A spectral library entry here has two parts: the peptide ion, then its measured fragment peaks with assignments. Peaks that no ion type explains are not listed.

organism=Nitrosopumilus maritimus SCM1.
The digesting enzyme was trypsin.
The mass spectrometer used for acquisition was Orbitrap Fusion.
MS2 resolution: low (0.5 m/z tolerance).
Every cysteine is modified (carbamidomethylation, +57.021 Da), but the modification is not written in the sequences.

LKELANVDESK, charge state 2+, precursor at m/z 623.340
(129.13, 100) y1-H2O
(147.11, 22) y1
(242.16, 29) b2
(371.30, 23) b3
(566.84, 22) y10^2
(614.32, 29) parent-H2O^2
(691.35, 13) y6
(762.39, 23) y7
(875.47, 25) y8
(876.53, 12) y8 iso1
(986.52, 17) y9-H2O
(1004.52, 55) y9
(1005.49, 30) y9 iso1
ID confidence: 0.99

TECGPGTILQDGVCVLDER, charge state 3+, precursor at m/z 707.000
(175.15, 11) y1
(203.09, 9) a2
(231.11, 9) b2
(304.19, 56) y2
(396.24, 12) y6^2
(419.23, 24) y3
(532.31, 41) y4
(533.35, 11) y4 iso1
(631.44, 26) y5
(685.34, 18) b7-H2O
(703.33, 18) b7
(791.44, 100) y6
(792.45, 34) y6 iso1
(798.42, 26) b8-H2O
(799.37, 15) b8-H2O iso1
(816.41, 24) b8
(817.39, 10) b8 iso1
(890.49, 12) y7
(911.45, 16) b9-H2O
(947.52, 46) y8
(948.53, 28) y8 iso1
(1062.52, 56) y9
(1063.55, 32) y9 iso1
(1190.61, 24) y10
(1191.62, 19) y10 iso1
ID confidence: 0.99

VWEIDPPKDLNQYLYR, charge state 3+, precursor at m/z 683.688
(159.11, 11) imm(W)
(226.09, 6) y3^2
(258.15, 17) a2
(286.19, 28) b2
(415.24, 11) b3
(614.31, 7) y4
(655.38, 10) y10^2
(703.91, 100) y11^2
(873.46, 5) y14-H2O^2
(882.46, 16) y14^2
(1084.63, 7) y8
(1309.75, 10) y10
(1310.68, 5) y10 iso1
ID confidence: 0.99